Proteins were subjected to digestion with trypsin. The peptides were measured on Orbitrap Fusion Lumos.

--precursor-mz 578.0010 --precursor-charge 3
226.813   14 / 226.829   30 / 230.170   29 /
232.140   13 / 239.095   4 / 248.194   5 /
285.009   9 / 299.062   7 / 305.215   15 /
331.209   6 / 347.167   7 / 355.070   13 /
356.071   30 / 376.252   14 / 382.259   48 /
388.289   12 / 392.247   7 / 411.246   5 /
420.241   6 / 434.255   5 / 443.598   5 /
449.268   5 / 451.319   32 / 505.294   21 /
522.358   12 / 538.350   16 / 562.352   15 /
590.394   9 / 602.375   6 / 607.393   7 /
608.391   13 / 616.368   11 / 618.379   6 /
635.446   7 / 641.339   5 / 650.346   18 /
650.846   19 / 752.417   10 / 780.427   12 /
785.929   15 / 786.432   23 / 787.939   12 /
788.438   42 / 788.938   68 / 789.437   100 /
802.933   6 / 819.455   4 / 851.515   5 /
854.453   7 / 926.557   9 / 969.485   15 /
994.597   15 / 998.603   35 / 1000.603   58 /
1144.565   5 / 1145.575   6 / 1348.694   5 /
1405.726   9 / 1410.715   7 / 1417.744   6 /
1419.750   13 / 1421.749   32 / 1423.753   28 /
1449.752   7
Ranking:
1) [+304.2071]-SGLYEDGVRK[+304.2071] (confidence 90%)
Molecular formula: C64[13C]14H128N16[15N]4O23
Calculated monoisotopic mass: 1730.9812 Da
Error: -0.0 ppm
Matched intensity: 15%
Bond coverage: 6 of 9
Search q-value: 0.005
Peak annotations:
mz,ion
305.22,cleaved tag
382.26,y4++
392.25,b1
449.27,b2
451.32,y1
562.35,b3
590.39,y2-NH3
641.34,b9++
854.45,b5
969.49,b6